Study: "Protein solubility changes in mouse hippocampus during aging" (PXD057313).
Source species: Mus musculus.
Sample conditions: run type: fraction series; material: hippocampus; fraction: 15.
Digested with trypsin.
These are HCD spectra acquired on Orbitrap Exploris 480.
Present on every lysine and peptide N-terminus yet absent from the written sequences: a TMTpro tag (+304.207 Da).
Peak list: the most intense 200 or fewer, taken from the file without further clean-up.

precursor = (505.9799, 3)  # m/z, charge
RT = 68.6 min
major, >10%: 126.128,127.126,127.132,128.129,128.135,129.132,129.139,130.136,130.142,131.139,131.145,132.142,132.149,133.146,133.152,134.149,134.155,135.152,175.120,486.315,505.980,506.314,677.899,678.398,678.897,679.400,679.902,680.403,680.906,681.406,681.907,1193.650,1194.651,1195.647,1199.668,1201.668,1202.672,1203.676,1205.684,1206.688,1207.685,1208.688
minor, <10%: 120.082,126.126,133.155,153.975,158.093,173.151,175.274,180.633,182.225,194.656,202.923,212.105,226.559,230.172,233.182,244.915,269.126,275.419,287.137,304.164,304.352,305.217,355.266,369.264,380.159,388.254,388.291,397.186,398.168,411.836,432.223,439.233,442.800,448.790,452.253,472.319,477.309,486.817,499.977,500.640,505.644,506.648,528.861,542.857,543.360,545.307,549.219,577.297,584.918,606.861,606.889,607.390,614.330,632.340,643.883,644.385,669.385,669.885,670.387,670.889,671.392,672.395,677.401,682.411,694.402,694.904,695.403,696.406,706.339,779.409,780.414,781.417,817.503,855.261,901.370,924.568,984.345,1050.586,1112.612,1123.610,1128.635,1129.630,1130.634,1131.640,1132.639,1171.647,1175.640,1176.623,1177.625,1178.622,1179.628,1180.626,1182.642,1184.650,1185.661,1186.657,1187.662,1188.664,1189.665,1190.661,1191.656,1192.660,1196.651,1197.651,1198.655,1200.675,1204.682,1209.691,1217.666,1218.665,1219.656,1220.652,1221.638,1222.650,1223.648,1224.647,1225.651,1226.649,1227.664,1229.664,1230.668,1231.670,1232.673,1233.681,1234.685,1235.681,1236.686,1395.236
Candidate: KFSLQER [strong]
Theoretical neutral mass: 1514.9066 Da
Error: +7.4 ppm
Share of listed intensity explained: 63%
Backbone bonds with an ion: 6 of 6
Stretches of unproven order: none
Matched peaks: 128.135 (reporter ion), 127.132 (reporter ion), 129.132 (reporter ion), 130.142 (reporter ion), 126.128 (reporter ion), 129.139 (reporter ion), 131.139 (reporter ion), 128.129 (reporter ion), 130.136 (reporter ion), 131.145 (reporter ion), 127.126 (reporter ion), 133.146 (reporter ion), 133.152 (reporter ion), 135.152 (reporter ion), 132.142 (reporter ion), 134.155 (reporter ion), 505.980 (p+++), 134.149 (reporter ion), 175.120 (y1), 132.149 (reporter ion), 506.314 (p+++ isotope), 486.315 (b3++), 779.409 (y6), 542.857 (b4++), 606.889 (b5++), 506.648 (p+++ 2nd isotope), 158.093 (y1-NH3), 120.082 (Imm-F), 486.817 (b3++ isotope), 543.360 (b4++ isotope), 632.340 (y5), 305.217 (intact tag), 369.264 (b1++), 287.137 (y2-NH3), 780.414 (y6 isotope), 304.164 (y2), 432.223 (y3), 477.309 (b3-H2O++), 442.800 (b2++), 545.307 (y4), 499.977 (p-H2O+++), 607.390 (b5++ isotope), 781.417 (y6 2nd isotope), 614.330 (y5-H2O), 133.155 (reporter ion), 126.126 (reporter ion)